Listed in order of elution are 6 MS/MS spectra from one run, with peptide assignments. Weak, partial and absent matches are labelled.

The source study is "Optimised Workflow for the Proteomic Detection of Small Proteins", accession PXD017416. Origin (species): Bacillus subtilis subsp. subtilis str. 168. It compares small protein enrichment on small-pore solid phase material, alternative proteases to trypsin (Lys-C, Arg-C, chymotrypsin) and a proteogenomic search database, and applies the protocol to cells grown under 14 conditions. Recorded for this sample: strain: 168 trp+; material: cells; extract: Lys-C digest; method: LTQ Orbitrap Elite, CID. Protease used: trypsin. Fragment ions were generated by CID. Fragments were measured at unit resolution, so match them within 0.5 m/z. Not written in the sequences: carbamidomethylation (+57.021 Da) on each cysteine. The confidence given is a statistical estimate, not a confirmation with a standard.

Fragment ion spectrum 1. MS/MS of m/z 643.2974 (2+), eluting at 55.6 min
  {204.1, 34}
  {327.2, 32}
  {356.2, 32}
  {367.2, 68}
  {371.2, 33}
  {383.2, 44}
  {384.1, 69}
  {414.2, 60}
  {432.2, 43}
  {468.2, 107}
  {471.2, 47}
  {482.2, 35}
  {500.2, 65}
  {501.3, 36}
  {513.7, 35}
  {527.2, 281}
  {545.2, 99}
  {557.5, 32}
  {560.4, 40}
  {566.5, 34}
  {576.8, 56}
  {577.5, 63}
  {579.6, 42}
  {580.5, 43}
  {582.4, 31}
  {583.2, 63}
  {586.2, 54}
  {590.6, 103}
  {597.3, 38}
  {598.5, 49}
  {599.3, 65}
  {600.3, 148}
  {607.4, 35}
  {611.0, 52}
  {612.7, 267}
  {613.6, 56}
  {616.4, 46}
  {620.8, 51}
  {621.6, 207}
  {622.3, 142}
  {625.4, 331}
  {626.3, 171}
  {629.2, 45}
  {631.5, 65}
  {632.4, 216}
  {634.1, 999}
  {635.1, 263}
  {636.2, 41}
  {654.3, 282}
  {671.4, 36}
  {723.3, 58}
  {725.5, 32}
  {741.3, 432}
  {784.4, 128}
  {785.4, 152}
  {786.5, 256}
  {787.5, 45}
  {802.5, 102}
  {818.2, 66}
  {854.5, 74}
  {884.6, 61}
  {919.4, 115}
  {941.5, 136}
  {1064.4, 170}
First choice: [Carbamyl]-ATESISGETYGK
Chance of being right: 0.90
Other candidates: nothing close
Theoretical neutral mass: 1284.5834 Da | Precursor error: -2.4 ppm | Bonds covered: 8 of 11 | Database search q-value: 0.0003 | Taxon: Bacillus subtilis | Neutral mass: 1284.580 Da
Peak identities:
  {204.1, 34} = y2
  {327.2, 32} = b3-H2O
  {356.2, 32} = none
  {367.2, 68} = y3
  {371.2, 33} = y7^2
  {383.2, 44} = none
  {384.1, 69} = none
  {414.2, 60} = b4-H2O
  {432.2, 43} = b4
  {468.2, 107} = y4
  {471.2, 47} = y9^2
  {482.2, 35} = none
  {500.2, 65} = none
  {501.3, 36} = none
  {513.7, 35} = none
  {527.2, 281} = b5-H2O
  {545.2, 99} = b5
  {557.5, 32} = none
  {560.4, 40} = none
  {566.5, 34} = none
  {576.8, 56} = none
  {577.5, 63} = none
  {579.6, 42} = none
  {580.5, 43} = none
  {582.4, 31} = none
  {583.2, 63} = none
  {586.2, 54} = none
  {590.6, 103} = none
  {597.3, 38} = y5
  {598.5, 49} = none
  {599.3, 65} = none
  {600.3, 148} = none
  {607.4, 35} = none
  {611.0, 52} = none
  {612.7, 267} = none
  {613.6, 56} = none
  {616.4, 46} = none
  {620.8, 51} = none
  {621.6, 207} = none
  {622.3, 142} = none
  {625.4, 331} = none
  {626.3, 171} = none
  {629.2, 45} = none
  {631.5, 65} = none
  {632.4, 216} = b6
  {634.1, 999} = prec-H2O^2
  {635.1, 263} = none
  {636.2, 41} = none
  {654.3, 282} = y6
  {671.4, 36} = b7-H2O
  {723.3, 58} = y7-H2O
  {725.5, 32} = none
  {741.3, 432} = y7
  {784.4, 128} = none
  {785.4, 152} = none
  {786.5, 256} = none
  {787.5, 45} = none
  {802.5, 102} = none
  {818.2, 66} = none
  {854.5, 74} = y8
  {884.6, 61} = none
  {919.4, 115} = b9
  {941.5, 136} = y9
  {1064.4, 170} = b10-H2O

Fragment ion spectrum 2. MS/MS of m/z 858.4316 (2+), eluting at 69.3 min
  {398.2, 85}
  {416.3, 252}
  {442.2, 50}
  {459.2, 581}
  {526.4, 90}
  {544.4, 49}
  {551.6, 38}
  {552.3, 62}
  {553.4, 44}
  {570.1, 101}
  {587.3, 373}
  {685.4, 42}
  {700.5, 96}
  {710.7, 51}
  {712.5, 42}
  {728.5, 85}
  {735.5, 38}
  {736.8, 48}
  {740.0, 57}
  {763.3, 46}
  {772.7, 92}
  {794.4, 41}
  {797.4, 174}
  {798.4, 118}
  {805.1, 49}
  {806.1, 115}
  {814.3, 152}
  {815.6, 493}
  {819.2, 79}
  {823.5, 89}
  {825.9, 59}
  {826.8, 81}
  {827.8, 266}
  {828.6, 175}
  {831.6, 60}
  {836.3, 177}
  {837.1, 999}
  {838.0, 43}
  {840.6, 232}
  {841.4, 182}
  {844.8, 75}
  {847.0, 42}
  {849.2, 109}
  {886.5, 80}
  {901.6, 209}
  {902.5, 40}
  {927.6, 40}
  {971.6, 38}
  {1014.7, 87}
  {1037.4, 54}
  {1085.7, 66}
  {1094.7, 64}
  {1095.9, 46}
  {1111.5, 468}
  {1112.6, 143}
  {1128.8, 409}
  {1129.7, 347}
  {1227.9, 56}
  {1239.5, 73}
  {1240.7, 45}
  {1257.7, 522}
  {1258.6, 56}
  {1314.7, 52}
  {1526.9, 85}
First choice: no confident match
Neutral mass: 1714.849 Da

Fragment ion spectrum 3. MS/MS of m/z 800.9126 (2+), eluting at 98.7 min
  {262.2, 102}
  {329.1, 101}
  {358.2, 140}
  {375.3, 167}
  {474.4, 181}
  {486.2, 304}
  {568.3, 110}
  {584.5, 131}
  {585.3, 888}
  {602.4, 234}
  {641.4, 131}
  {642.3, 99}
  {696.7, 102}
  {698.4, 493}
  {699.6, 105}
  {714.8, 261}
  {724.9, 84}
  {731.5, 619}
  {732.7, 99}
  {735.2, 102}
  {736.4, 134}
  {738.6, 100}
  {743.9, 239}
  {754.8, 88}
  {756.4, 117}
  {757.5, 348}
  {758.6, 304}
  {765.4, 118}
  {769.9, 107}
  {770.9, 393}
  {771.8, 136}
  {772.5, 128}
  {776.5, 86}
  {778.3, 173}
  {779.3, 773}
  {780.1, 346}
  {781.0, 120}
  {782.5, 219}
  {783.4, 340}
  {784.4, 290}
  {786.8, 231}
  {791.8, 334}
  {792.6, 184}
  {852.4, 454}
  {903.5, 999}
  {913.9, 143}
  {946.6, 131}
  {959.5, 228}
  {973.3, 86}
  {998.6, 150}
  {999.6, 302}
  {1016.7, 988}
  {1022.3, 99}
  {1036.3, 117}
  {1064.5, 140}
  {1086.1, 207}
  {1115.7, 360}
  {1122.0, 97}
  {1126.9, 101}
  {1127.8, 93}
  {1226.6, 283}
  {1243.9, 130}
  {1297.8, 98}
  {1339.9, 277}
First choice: [Carbamyl]-ANEQVLTAEQVIDK
Chance of being right: 0.85
Other candidates: none of these - 0.15
Theoretical neutral mass: 1599.8104 Da | Precursor error: +0.1 ppm | Bonds covered: 10 of 13 | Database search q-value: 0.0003 | Taxon: Bacillus subtilis | Neutral mass: 1599.811 Da
Peak identities:
  {262.2, 102} = y2
  {329.1, 101} = none
  {358.2, 140} = b3
  {375.3, 167} = y3
  {474.4, 181} = y4
  {486.2, 304} = b4
  {568.3, 110} = b5-NH3
  {584.5, 131} = none
  {585.3, 888} = b5
  {602.4, 234} = y5
  {641.4, 131} = none
  {642.3, 99} = none
  {696.7, 102} = none
  {698.4, 493} = b6
  {699.6, 105} = b6 iso1
  {714.8, 261} = none
  {724.9, 84} = none
  {731.5, 619} = y6
  {732.7, 99} = none
  {735.2, 102} = none
  {736.4, 134} = none
  {738.6, 100} = none
  {743.9, 239} = y13^2
  {754.8, 88} = none
  {756.4, 117} = none
  {757.5, 348} = none
  {758.6, 304} = none
  {765.4, 118} = none
  {769.9, 107} = none
  {770.9, 393} = none
  {771.8, 136} = none
  {772.5, 128} = none
  {776.5, 86} = none
  {778.3, 173} = none
  {779.3, 773} = none
  {780.1, 346} = none
  {781.0, 120} = none
  {782.5, 219} = b7-NH3
  {783.4, 340} = none
  {784.4, 290} = none
  {786.8, 231} = none
  {791.8, 334} = prec-H2O^2
  {792.6, 184} = none
  {852.4, 454} = b8-H2O
  {903.5, 999} = y8
  {913.9, 143} = none
  {946.6, 131} = none
  {959.5, 228} = none
  {973.3, 86} = none
  {998.6, 150} = y9-H2O
  {999.6, 302} = b9
  {1016.7, 988} = y9
  {1022.3, 99} = none
  {1036.3, 117} = none
  {1064.5, 140} = none
  {1086.1, 207} = none
  {1115.7, 360} = y10
  {1122.0, 97} = none
  {1126.9, 101} = none
  {1127.8, 93} = none
  {1226.6, 283} = b11
  {1243.9, 130} = y11
  {1297.8, 98} = none
  {1339.9, 277} = b12

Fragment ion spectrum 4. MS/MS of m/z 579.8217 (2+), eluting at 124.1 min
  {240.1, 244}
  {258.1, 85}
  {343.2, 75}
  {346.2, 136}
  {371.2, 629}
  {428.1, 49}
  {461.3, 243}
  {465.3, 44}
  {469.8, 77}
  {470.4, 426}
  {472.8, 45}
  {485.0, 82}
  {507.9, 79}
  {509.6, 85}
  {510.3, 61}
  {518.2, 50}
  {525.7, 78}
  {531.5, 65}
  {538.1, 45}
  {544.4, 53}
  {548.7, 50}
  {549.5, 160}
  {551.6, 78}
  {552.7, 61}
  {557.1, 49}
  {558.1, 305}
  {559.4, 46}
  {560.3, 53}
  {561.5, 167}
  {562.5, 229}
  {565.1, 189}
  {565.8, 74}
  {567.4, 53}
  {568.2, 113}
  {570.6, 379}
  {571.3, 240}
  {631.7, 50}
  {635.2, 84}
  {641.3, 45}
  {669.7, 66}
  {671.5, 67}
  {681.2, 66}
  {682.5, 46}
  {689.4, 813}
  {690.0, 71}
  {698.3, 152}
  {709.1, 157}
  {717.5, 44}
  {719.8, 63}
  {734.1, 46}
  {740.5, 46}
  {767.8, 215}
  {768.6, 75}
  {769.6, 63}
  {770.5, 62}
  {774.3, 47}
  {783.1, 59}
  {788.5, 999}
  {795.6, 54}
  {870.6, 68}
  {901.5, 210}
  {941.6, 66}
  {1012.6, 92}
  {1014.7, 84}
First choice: [Carbamyl]-TLLVDLDGAAK
Chance of being right: 0.85
Other candidates: none of these - 0.15
Theoretical neutral mass: 1157.6292 Da | Precursor error: -0.3 ppm | Bonds covered: 9 of 10 | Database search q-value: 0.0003 | Taxon: Bacillus subtilis | Neutral mass: 1157.629 Da
Peak identities:
  {240.1, 244} = b2-H2O
  {258.1, 85} = b2
  {343.2, 75} = a3
  {346.2, 136} = y4
  {371.2, 629} = b3
  {428.1, 49} = none
  {461.3, 243} = y5
  {465.3, 44} = none
  {469.8, 77} = none
  {470.4, 426} = b4
  {472.8, 45} = none
  {485.0, 82} = none
  {507.9, 79} = y10^2
  {509.6, 85} = none
  {510.3, 61} = none
  {518.2, 50} = none
  {525.7, 78} = none
  {531.5, 65} = none
  {538.1, 45} = none
  {544.4, 53} = none
  {548.7, 50} = none
  {549.5, 160} = none
  {551.6, 78} = none
  {552.7, 61} = none
  {557.1, 49} = none
  {558.1, 305} = none
  {559.4, 46} = none
  {560.3, 53} = none
  {561.5, 167} = none
  {562.5, 229} = none
  {565.1, 189} = none
  {565.8, 74} = none
  {567.4, 53} = b5-H2O
  {568.2, 113} = none
  {570.6, 379} = prec-H2O^2
  {571.3, 240} = none
  {631.7, 50} = none
  {635.2, 84} = none
  {641.3, 45} = none
  {669.7, 66} = none
  {671.5, 67} = none
  {681.2, 66} = none
  {682.5, 46} = none
  {689.4, 813} = y7
  {690.0, 71} = none
  {698.3, 152} = b6
  {709.1, 157} = none
  {717.5, 44} = none
  {719.8, 63} = none
  {734.1, 46} = none
  {740.5, 46} = none
  {767.8, 215} = none
  {768.6, 75} = none
  {769.6, 63} = none
  {770.5, 62} = none
  {774.3, 47} = none
  {783.1, 59} = none
  {788.5, 999} = y8
  {795.6, 54} = none
  {870.6, 68} = b8
  {901.5, 210} = y9
  {941.6, 66} = b9
  {1012.6, 92} = b10
  {1014.7, 84} = y10

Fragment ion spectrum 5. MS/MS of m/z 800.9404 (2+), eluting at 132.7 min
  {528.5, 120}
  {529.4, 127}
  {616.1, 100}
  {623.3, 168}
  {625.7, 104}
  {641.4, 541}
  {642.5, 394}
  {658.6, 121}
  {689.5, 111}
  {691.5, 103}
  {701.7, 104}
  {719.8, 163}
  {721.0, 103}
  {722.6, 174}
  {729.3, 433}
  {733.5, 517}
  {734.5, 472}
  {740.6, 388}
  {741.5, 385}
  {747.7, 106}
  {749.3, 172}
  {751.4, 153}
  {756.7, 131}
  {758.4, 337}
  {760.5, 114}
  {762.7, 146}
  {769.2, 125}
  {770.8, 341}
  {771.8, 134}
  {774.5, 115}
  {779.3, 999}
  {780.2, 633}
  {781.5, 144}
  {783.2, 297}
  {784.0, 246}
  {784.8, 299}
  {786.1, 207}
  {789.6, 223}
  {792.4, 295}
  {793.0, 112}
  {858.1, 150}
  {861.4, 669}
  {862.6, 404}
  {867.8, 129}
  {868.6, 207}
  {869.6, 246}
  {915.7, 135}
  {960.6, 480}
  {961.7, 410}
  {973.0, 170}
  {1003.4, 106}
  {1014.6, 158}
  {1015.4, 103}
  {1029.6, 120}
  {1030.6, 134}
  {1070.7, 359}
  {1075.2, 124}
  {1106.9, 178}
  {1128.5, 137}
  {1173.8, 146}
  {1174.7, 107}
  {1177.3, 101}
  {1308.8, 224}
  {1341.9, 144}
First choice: [Carbamyl]-TLGINVVGAPENVFK
Chance of being right: 0.35
Other candidates: none of these - 0.65
Neutral mass: 1599.866 Da
Peak identities:
  {528.5, 120} = none
  {529.4, 127} = none
  {616.1, 100} = none
  {623.3, 168} = none
  {625.7, 104} = none
  {641.4, 541} = b6
  {642.5, 394} = none
  {658.6, 121} = none
  {689.5, 111} = none
  {691.5, 103} = none
  {701.7, 104} = none
  {719.8, 163} = none
  {721.0, 103} = none
  {722.6, 174} = b7-H2O
  {729.3, 433} = y14^2
  {733.5, 517} = y6
  {734.5, 472} = none
  {740.6, 388} = b7
  {741.5, 385} = none
  {747.7, 106} = none
  {749.3, 172} = none
  {751.4, 153} = none
  {756.7, 131} = none
  {758.4, 337} = none
  {760.5, 114} = none
  {762.7, 146} = none
  {769.2, 125} = none
  {770.8, 341} = none
  {771.8, 134} = none
  {774.5, 115} = none
  {779.3, 999} = none
  {780.2, 633} = none
  {781.5, 144} = none
  {783.2, 297} = none
  {784.0, 246} = none
  {784.8, 299} = none
  {786.1, 207} = none
  {789.6, 223} = none
  {792.4, 295} = none
  {793.0, 112} = none
  {858.1, 150} = none
  {861.4, 669} = y8
  {862.6, 404} = y8 iso1
  {867.8, 129} = none
  {868.6, 207} = b9
  {869.6, 246} = none
  {915.7, 135} = none
  {960.6, 480} = y9
  {961.7, 410} = none
  {973.0, 170} = none
  {1003.4, 106} = none
  {1014.6, 158} = none
  {1015.4, 103} = none
  {1029.6, 120} = none
  {1030.6, 134} = none
  {1070.7, 359} = none
  {1075.2, 124} = none
  {1106.9, 178} = none
  {1128.5, 137} = none
  {1173.8, 146} = y11
  {1174.7, 107} = y11 iso1
  {1177.3, 101} = none
  {1308.8, 224} = none
  {1341.9, 144} = none

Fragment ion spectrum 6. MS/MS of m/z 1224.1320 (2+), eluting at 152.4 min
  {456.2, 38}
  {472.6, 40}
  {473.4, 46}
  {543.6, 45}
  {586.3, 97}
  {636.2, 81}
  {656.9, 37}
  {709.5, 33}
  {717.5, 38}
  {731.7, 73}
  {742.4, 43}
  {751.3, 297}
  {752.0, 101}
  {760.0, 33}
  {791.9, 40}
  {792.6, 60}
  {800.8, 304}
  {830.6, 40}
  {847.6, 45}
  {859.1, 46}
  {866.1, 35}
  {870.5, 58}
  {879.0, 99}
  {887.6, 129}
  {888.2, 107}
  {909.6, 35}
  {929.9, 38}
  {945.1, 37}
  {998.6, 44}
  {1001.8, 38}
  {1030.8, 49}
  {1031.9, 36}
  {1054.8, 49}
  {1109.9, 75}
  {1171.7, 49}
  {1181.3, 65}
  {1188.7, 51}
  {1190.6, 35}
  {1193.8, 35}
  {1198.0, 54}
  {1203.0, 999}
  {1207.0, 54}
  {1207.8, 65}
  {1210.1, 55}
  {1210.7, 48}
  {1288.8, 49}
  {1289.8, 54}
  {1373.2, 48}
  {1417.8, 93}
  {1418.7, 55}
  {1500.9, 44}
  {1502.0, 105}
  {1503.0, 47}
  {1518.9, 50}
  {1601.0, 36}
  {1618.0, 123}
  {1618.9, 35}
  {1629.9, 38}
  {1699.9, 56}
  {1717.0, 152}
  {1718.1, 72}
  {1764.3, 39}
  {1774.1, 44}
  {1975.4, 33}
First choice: [Carbamyl]-GETAAIMNDRSVETVVGMLAVLK
Chance of being right: 0.80
Other candidates: none of these - 0.20
Neutral mass: 2446.249 Da
Peak identities:
  {456.2, 38} = none
  {472.6, 40} = none
  {473.4, 46} = b5
  {543.6, 45} = y5
  {586.3, 97} = b6
  {636.2, 81} = b12-H2O^2
  {656.9, 37} = none
  {709.5, 33} = none
  {717.5, 38} = b7
  {731.7, 73} = y7
  {742.4, 43} = none
  {751.3, 297} = none
  {752.0, 101} = none
  {760.0, 33} = none
  {791.9, 40} = none
  {792.6, 60} = none
  {800.8, 304} = none
  {830.6, 40} = y8
  {847.6, 45} = none
  {859.1, 46} = none
  {866.1, 35} = y16^2
  {870.5, 58} = none
  {879.0, 99} = none
  {887.6, 129} = b17^2
  {888.2, 107} = none
  {909.6, 35} = none
  {929.9, 38} = y9
  {945.1, 37} = none
  {998.6, 44} = none
  {1001.8, 38} = none
  {1030.8, 49} = y10
  {1031.9, 36} = y10 iso1
  {1054.8, 49} = none
  {1109.9, 75} = y21^2
  {1171.7, 49} = b11-H2O
  {1181.3, 65} = none
  {1188.7, 51} = none
  {1190.6, 35} = none
  {1193.8, 35} = none
  {1198.0, 54} = none
  {1203.0, 999} = none
  {1207.0, 54} = none
  {1207.8, 65} = none
  {1210.1, 55} = none
  {1210.7, 48} = none
  {1288.8, 49} = b12
  {1289.8, 54} = none
  {1373.2, 48} = none
  {1417.8, 93} = b13
  {1418.7, 55} = b13 iso1
  {1500.9, 44} = b14-H2O
  {1502.0, 105} = y14
  {1503.0, 47} = y14 iso1
  {1518.9, 50} = b14
  {1601.0, 36} = none
  {1618.0, 123} = b15
  {1618.9, 35} = b15 iso1
  {1629.9, 38} = none
  {1699.9, 56} = b16-NH3
  {1717.0, 152} = b16
  {1718.1, 72} = b16 iso1
  {1764.3, 39} = none
  {1774.1, 44} = b17
  {1975.4, 33} = y18